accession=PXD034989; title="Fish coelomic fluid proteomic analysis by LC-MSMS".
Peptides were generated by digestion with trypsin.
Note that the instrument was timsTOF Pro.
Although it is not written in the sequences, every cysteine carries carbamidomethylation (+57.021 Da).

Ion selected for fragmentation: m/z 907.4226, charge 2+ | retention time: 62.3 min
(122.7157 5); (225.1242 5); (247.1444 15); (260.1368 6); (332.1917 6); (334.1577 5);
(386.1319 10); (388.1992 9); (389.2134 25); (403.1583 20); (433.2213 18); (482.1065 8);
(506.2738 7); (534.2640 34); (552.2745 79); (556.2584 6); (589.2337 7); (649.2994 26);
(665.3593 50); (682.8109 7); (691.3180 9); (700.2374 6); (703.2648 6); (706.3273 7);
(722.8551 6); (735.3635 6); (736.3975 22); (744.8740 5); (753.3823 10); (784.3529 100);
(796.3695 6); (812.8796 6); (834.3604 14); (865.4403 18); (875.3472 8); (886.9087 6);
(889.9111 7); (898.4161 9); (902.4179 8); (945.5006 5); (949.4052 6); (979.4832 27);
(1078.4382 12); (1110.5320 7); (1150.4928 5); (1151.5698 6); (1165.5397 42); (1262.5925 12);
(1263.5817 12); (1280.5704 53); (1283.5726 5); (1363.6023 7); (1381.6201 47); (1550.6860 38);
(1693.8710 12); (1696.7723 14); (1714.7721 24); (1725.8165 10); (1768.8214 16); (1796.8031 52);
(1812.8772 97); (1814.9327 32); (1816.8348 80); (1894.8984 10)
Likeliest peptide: VFWTDGENEAIYGANK
How sure: very strong
Not ruled out: -
Modifications: none
Calculated monoisotopic mass: 1812.8319 Da
Precursor error: -0.7 ppm
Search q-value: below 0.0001
Precursor neutral mass: 1812.831 Da
Order taken from the database: A14-K16
Peaks accounted for:
(122.7157 5) [?]; (225.1242 5) [?]; (247.1444 15) [b(2)]; (260.1368 6) [?]; (332.1917 6) [y(3)]; (334.1577 5) [?];
(386.1319 10) [?]; (388.1992 9) [?]; (389.2134 25) [y(4)]; (403.1583 20) [internal WTD]; (433.2213 18) [b(3)]; (482.1065 8) [?];
(506.2738 7) [a(4)]; (534.2640 34) [b(4)]; (552.2745 79) [y(5)]; (556.2584 6) [?]; (589.2337 7) [?]; (649.2994 26) [b(5)];
(665.3593 50) [y(6)]; (682.8109 7) [y(13)-NH3++]; (691.3180 9) [y(13)++]; (700.2374 6) [?]; (703.2648 6) [?]; (706.3273 7) [b(6)];
(722.8551 6) [?]; (735.3635 6) [?]; (736.3975 22) [y(7)]; (744.8740 5) [?]; (753.3823 10) [?]; (784.3529 100) [y(14)++];
(796.3695 6) [?]; (812.8796 6) [?]; (834.3604 14) [?]; (865.4403 18) [y(8)]; (875.3472 8) [?]; (886.9087 6) [?];
(889.9111 7) [?]; (898.4161 9) [parent-H2O++]; (902.4179 8) [?]; (945.5006 5) [?]; (949.4052 6) [b(8)]; (979.4832 27) [y(9)];
(1078.4382 12) [b(9)]; (1110.5320 7) [?]; (1150.4928 5) [?]; (1151.5698 6) [?]; (1165.5397 42) [y(11)]; (1262.5925 12) [?];
(1263.5817 12) [?]; (1280.5704 53) [y(12)]; (1283.5726 5) [?]; (1363.6023 7) [y(13)-H2O]; (1381.6201 47) [y(13)]; (1550.6860 38) [y(14)-NH3];
(1693.8710 12) [?]; (1696.7723 14) [y(15)-H2O]; (1714.7721 24) [y(15)]; (1725.8165 10) [?]; (1768.8214 16) [?]; (1796.8031 52) [?];
(1812.8772 97) [?]; (1814.9327 32) [?]; (1816.8348 80) [?]; (1894.8984 10) [?]